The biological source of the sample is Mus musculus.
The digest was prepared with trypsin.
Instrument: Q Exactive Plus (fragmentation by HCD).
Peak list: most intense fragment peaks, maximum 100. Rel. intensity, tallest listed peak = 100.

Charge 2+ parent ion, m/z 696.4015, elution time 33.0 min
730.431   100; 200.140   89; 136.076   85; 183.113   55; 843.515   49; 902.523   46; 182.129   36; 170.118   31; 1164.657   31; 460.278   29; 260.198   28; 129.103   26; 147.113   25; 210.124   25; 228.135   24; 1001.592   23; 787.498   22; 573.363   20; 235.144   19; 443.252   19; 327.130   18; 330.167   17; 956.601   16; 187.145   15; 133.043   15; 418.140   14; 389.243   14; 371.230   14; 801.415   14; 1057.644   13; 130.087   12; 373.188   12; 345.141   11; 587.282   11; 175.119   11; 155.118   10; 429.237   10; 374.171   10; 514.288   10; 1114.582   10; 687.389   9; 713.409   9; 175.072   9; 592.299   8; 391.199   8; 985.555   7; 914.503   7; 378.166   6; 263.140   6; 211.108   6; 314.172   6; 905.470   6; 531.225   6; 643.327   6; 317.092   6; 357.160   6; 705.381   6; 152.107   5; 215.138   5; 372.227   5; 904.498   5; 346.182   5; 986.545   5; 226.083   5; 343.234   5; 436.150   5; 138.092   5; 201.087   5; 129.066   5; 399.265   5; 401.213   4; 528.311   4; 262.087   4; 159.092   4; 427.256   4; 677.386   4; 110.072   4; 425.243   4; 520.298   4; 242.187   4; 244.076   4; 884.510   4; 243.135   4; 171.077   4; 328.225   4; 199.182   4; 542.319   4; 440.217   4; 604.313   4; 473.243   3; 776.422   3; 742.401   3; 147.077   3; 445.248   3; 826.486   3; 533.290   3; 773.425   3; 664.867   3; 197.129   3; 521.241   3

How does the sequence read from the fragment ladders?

The neutral mass calculated from the precursor m/z 696.4015 and charge 2+ is 1390.788 Da.

The y series is read from the C-terminus and starts from water plus a proton (19.018):
y1 147.113: +128.095 = K
y2 260.198: +113.085 = L/I
y3 389.243: +129.045 = E
y4 460.278: +71.035 = A
y5 573.363: +113.085 = L/I
y 787.498: +214.135 = a gap consistent with L/I + T
y 902.523: +115.025 = D
y 1001.592: +99.069 = V
y 1164.657: +163.065 = Y
Last y ion to MH+: 227.14 = a gap consistent with A + R, or L/I + N, or Q + V

In the b series, reading runs from the N-terminus and begins at a proton (1.007):
b2 228.135: +227.128 = a gap consistent with A + R, or L/I + N, or Q + V
b3 391.199: +163.064 = Y

That gives <227.128>YVD<214.135>LAELK; these steps do not settle the rest. Mass does not tell L from I, so L stands for either.

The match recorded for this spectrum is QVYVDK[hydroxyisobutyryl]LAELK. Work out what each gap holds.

227.128 = QV (calculated 227.127)
214.135 = K[hydroxyisobutyryl] (calculated 214.132)
Its calculated mass is 1390.771 Da, and the precursor gives 1390.788.

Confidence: very likely, 90%
Fragment assignments: 200.140 (a2), 136.076 (immonium Y), 902.523 (y7), 1164.657 (y9), 460.278 (y4), 260.198 (y2), 129.103 (y1-H2O), 147.113 (y1), 210.124 (b2-H2O), 228.135 (b2), 1001.592 (y8), 787.498 (y6), 573.363 (y5), 235.144 (internal VY-CO), 443.252 (y4-NH3), 330.167 (internal DK[hydroxyisobutyryl]), 389.243 (y3), 371.230 (y3-H2O), 801.415 (b6-H2O), 130.087 (y1-NH3), 373.188 (b3-H2O), 587.282 (b5-H2O), 429.237 (internal VDK[hydroxyisobutyryl]), 374.171 (b3-NH3), 514.288 (internal DK[hydroxyisobutyryl]LA), 1114.582 (b9-H2O), 687.389 (parent-H2O(2+)), 592.299 (internal YVDK[hydroxyisobutyryl]), 391.199 (b3), 914.503 (b7-H2O), 378.166 (internal YVD), 263.140 (internal VY), 211.108 (b2-NH3), 314.172 (internal LAE), 215.138 (internal EL-CO), 201.087 (internal AE), 399.265 (internal K[hydroxyisobutyryl]LA), 401.213 (b6-H2O(2+)), 427.256 (internal LAEL), 242.187 (y2-H2O), 884.510 (y7-H2O), 243.135 (internal EL), 328.225 (internal K[hydroxyisobutyryl]L), 542.319 (internal VDK[hydroxyisobutyryl]L), 473.243 (b4-NH3)